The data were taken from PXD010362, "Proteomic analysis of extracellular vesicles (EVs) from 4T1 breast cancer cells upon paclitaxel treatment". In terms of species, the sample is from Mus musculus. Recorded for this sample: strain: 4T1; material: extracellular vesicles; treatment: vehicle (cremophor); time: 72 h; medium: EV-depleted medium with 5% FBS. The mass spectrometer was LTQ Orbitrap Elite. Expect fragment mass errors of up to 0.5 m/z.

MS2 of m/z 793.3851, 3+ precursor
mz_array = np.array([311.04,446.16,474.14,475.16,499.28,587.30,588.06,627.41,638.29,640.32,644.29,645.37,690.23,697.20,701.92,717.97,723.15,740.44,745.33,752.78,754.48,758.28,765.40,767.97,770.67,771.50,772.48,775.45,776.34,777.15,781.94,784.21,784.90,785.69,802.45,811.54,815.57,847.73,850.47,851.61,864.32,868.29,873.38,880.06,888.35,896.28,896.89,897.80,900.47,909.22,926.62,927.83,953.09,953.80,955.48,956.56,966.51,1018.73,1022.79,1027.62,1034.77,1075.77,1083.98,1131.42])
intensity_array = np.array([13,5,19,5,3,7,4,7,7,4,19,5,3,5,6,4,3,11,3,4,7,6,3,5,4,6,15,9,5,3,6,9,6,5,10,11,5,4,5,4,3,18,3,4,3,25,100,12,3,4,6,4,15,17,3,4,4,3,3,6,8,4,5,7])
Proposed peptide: none found
Neutral mass: 2377.133 Da